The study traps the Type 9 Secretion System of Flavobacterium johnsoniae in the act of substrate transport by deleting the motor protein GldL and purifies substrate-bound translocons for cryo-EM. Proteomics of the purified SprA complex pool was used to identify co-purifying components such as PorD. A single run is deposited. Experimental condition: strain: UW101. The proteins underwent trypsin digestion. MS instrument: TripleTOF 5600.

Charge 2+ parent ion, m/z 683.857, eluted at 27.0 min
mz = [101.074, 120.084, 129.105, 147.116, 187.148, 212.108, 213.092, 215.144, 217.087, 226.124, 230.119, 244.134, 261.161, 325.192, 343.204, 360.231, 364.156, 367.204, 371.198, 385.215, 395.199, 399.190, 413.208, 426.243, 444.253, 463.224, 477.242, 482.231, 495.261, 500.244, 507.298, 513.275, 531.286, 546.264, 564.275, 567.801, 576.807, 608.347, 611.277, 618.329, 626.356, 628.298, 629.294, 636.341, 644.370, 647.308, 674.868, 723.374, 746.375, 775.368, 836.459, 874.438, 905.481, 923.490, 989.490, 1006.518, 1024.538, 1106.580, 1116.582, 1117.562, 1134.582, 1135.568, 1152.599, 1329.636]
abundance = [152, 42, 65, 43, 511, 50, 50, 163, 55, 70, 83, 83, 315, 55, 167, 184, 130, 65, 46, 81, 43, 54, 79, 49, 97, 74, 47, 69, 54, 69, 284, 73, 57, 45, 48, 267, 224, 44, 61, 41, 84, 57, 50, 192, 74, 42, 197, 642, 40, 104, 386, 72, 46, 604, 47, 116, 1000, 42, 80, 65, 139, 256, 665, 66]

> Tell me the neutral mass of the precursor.
1365.699 Da, found by subtracting 1.00728 from the m/z and multiplying the difference by 2.

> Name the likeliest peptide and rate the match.
#1 TLQTSLSEFVNK (very high)

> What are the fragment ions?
[(101.074, "imm(Q)"), (120.084, "imm(F)"), (129.105, "y1-18"), (147.116, "y1"), (187.148, "a2"), (212.108, "internal-QT-18"), (215.144, "b2"), (217.087, "internal-SE"), (230.119, "internal-QT"), (244.134, "y2-17"), (261.161, "y2"), (325.192, "b3-18"), (343.204, "b3"), (360.231, "y3"), (364.156, "internal-SEF"), (426.243, "b4-18"), (444.253, "b4"), (463.224, "internal-SEFV"), (477.242, "internal-LSEF"), (507.298, "y4"), (513.275, "b5-18"), (531.286, "b5"), (567.801, "y10-18^2"), (576.807, "y10^2"), (618.329, "y5-18"), (626.356, "b6-18"), (636.341, "y5"), (644.370, "b6"), (674.868, "precursor-18^2"), (723.374, "y6"), (836.459, "y7"), (905.481, "y8-18"), (923.490, "y8"), (989.490, "b9-18"), (1006.518, "y9-18"), (1024.538, "y9"), (1106.580, "b10"), (1134.582, "y10-18"), (1135.568, "y10-17"), (1152.599, "y10")]

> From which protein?
DUF4835 family protein (Fjoh_3466, A5FE93), residues 42 to 53.

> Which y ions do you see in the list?
y1, y2, y3, y4, y5, y6, y7, y8, y9 and y10.

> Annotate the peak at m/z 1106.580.
m/z 1106.580 represents b10, namely the first 10 residues (TLQTSLSEFV), charge 1+.